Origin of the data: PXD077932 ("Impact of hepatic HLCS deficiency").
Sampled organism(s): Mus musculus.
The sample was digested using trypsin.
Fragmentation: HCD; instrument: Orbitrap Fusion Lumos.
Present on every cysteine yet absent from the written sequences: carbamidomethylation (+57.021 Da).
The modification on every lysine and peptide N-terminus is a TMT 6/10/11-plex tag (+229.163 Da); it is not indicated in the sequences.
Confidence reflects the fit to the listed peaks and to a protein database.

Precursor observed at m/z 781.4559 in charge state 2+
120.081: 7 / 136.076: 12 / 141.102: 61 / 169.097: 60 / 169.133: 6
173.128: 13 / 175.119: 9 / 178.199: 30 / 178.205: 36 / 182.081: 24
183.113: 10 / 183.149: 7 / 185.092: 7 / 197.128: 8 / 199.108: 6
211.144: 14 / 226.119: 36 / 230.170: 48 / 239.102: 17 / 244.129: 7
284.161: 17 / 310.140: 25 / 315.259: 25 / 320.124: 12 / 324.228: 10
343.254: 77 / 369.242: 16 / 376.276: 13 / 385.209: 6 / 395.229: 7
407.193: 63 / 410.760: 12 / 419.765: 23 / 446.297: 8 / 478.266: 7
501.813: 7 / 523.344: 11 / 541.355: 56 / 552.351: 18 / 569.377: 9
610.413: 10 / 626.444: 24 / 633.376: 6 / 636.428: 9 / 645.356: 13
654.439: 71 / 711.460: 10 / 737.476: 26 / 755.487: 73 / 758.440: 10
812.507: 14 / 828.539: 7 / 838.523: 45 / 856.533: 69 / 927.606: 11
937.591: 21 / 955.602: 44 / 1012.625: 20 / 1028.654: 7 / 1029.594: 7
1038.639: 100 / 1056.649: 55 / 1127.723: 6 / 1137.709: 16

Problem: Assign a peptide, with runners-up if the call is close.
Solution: LPTITTVTVPAGY
Confidence: 0.99

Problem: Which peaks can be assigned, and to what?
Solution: imm Y (136.076), internal-PA-CO (141.102), internal-PA (169.097), internal-VP-CO (169.133), y1 (182.081), internal-VP (197.128), internal-PT (199.108), internal-PAG (226.119), tag ion (230.170), y2 (239.102), y3 (310.140), a1 (315.259), b1 (343.254), y4 (407.193), b3-H2O (523.344), b3 (541.355), a4 (626.444), b4-H2O (636.428), b4 (654.439), b5-H2O (737.476), b5 (755.487), a6 (828.539), b6-H2O (838.523), b6 (856.533), a7 (927.606), b7-H2O (937.591), b7 (955.602), a8 (1028.654), b8-H2O (1038.639), b8 (1056.649), b9-H2O (1137.709)

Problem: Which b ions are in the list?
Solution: b1, b3, b4, b5, b6, b7 and b8.

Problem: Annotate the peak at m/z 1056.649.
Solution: The signal at m/z 1056.649 corresponds to b8, namely the first 8 residues (LPTITTVT), charge 1+.